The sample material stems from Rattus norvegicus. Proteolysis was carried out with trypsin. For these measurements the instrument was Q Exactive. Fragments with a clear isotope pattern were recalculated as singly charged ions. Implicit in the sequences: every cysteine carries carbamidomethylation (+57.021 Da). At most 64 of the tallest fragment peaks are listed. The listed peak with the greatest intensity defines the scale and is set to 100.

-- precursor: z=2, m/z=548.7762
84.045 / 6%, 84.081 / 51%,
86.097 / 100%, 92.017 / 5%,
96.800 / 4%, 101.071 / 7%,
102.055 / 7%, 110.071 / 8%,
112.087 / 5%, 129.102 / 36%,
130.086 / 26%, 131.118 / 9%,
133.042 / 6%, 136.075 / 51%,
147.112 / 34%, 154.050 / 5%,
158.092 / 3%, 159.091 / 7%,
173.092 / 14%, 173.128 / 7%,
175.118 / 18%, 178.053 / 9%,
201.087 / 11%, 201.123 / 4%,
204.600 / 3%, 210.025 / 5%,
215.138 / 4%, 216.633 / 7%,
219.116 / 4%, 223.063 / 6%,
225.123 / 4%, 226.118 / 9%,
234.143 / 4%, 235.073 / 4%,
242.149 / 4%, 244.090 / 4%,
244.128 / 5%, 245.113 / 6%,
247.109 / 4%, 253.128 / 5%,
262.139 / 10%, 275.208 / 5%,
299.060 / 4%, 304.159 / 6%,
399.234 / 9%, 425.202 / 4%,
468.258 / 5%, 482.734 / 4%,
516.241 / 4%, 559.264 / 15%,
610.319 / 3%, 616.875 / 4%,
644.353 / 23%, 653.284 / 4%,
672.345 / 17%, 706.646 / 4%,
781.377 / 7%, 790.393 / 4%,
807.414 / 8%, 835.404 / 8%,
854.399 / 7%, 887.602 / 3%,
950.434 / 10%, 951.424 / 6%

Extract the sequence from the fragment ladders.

The 2+ precursor ion, m/z 548.7762, has neutral mass 1095.538 Da.

y ladder, read from the C-terminal end, beginning with water plus a proton (19.018):
y1 147.112: +128.094 = K
y2 262.139: +115.027 = D
y3 425.202: +163.063 = Y
Going from the last y ion to the whole peptide (MH+): 671.34 = an open gap

b ladder, read from the N-terminal end, beginning with a proton (1.007):
b ion 399.234: +398.227 = an open gap
b ion 559.264: +160.030 = C(+57.02)
b ion 672.345: +113.081 = L/I
b ion 835.404: +163.059 = Y
b ion 950.434: +115.030 = D
From the last b ion to the whole peptide (MH+ - H2O): 128.10 = K

Sequence with mass gaps: <398.227>CLYDK. L = Leu or Ile.

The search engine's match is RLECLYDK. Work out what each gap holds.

Gap 398.227 -> RLE (398.228)
Peptide mass: 1095.538 Da (calculated).

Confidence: almost certain
Explained peaks: imm L/I 86.097 | imm Y 136.075 | imm K-NH3 84.081 | y(1)-H2O+ 129.102 | y(1)+ 147.112 | y(1)-NH3+ 130.086 | a(5)+ 644.353 | b(5)+ 672.345 | b(4)+ 559.264 | b(7)+ 950.434 | y(2)+ 262.139 | b(3)+ 399.234 | b(6)+ 835.404 | a(6)+ 807.414 | imm E 102.055 | imm E-H2O 84.045 | y(2)-NH3+ 245.113 | imm C(cam) 133.042 | y(2)-H2O+ 244.128 | imm R-NH3 112.087 | y(3)+ 425.202